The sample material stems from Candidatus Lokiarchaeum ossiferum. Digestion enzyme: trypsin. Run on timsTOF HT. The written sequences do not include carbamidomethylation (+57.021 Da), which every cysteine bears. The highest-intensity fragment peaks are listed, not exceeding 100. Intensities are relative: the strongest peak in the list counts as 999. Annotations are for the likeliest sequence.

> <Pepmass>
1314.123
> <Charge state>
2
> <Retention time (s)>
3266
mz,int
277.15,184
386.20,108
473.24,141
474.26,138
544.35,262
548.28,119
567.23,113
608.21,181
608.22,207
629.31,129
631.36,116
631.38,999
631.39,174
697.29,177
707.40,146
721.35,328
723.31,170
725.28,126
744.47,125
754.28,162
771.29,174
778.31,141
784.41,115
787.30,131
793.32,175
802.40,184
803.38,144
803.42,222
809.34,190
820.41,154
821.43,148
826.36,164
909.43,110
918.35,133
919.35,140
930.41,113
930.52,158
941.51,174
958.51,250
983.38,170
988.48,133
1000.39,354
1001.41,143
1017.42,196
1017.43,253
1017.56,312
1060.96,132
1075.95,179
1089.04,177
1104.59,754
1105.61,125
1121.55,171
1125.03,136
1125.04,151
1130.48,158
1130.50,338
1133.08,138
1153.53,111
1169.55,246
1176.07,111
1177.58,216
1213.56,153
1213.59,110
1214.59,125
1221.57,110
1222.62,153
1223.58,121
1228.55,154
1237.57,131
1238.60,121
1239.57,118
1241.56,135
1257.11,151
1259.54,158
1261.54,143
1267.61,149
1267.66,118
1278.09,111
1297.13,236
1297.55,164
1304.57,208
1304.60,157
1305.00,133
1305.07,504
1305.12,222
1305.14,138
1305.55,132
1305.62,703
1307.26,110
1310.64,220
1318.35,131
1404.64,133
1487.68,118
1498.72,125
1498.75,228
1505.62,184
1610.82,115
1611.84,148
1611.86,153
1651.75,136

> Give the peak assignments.
544.35	y_5
631.38	y_6
744.47	y_7
930.52	y_9
1017.56	y_10
1104.59	y_11
1267.66	y_12
1610.82	y_15
1213.59	y_22^2+
1257.11	y_23^2+
918.35	b_8
1017.42	b_9
1130.50	b_10
1259.54	b_11
771.29	b_7-18
1000.39	b_9-17
1305.12	precursor-18^2+
1305.62	precursor-17^2+
919.35	b_8 isotope

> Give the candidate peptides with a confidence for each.
NSYSSSYEVLETYSSDAISAQVVK, 0.99

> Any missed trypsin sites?
No.